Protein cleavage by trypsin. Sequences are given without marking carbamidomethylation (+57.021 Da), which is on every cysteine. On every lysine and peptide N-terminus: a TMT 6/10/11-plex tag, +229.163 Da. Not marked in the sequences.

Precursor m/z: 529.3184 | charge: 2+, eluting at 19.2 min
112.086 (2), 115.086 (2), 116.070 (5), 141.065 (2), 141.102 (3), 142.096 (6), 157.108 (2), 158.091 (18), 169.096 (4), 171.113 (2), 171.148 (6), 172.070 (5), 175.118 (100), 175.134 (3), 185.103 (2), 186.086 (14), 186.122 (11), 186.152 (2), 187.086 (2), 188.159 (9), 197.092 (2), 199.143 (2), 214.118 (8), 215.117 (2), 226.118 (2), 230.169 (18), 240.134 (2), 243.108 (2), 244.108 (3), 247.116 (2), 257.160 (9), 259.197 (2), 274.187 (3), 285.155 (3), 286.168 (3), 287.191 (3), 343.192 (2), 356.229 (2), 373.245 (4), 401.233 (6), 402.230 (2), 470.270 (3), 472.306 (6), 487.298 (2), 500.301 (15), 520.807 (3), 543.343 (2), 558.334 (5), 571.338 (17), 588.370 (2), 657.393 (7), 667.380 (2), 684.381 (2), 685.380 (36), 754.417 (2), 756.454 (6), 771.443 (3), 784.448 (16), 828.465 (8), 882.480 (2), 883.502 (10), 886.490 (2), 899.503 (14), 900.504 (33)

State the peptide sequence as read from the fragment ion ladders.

A precursor at m/z 529.3184 with charge 2+ means a neutral mass of 1056.622 Da.

Start at 19.018 (water plus a proton) and follow the y series from the C-terminus:
y1 175.118: +156.100 = R
y2 274.187: +99.069 = V
y4 487.298: +213.111 = possibly G + R, or N + V
y5 558.334: +71.036 = A
y7 771.443: +213.109 = possibly G + R, or N + V
From: last y ion; to: whole peptide (MH+); difference: 286.19 = G with the terminal +229.16

b ions: N-terminus first, starting mass one proton (1.007):
b1 287.191: +286.184 = G with the terminal +229.16
b2 401.233: +114.042 = N
b3 500.301: +99.068 = V
b4 571.338: +71.037 = A
b5 685.380: +114.042 = N
b6 784.448: +99.068 = V
From the last b ion to the whole peptide (MH+, less water): 255.17 = possibly R + V

It matches GNVANVVR, which is 1056.624 Da by calculation.

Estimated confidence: 99%
Annotation: y1 (175.12), y2 (274.19), y4 (487.30), y5 (558.33), y7 (771.44), b1 (287.19), b2 (401.23), b3 (500.30), b4 (571.34), b5 (685.38), b6 (784.45), y1-H2O (157.11), y1-NH3 (158.09), y2-NH3 (257.16), y3-NH3 (356.23), y4-NH3 (470.27), y7-NH3 (754.42), a1 (259.20), a3 (472.31), a4 (543.34), a6 (756.45), p-NH3^2 (520.81), internal-VA (171.11), internal-VV-CO (171.15), internal-AN (186.09), internal-NV-CO (186.12), internal-VV (199.14), internal-NV (214.12), internal-NVA (285.16), Imm-R-NH3 (112.09), tag ion (230.17)